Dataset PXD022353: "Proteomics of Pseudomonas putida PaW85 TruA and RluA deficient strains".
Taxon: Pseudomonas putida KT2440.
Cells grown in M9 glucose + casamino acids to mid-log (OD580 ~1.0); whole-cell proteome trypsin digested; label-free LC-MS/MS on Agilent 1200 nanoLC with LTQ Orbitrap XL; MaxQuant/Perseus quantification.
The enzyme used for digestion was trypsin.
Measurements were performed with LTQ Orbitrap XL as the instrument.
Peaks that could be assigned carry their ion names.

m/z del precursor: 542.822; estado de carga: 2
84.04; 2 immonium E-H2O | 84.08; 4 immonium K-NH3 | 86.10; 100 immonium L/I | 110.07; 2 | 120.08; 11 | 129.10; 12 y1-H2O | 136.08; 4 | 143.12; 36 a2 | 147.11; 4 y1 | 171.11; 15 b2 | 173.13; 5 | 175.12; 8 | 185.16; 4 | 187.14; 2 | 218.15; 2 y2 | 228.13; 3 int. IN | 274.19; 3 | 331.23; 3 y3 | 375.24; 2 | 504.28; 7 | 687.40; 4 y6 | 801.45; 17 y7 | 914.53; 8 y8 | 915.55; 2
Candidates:
* GIINNLELAK, secure
Molecular formula: C48H85N13O15
Theoretical neutral mass: 1083.6288 Da
Bond coverage: 6 of 9
Protein match: Uncharacterized protein (PP_5651, A0A140FWK1)
Residues whose order the peaks leave open: G1-I2, N5-E7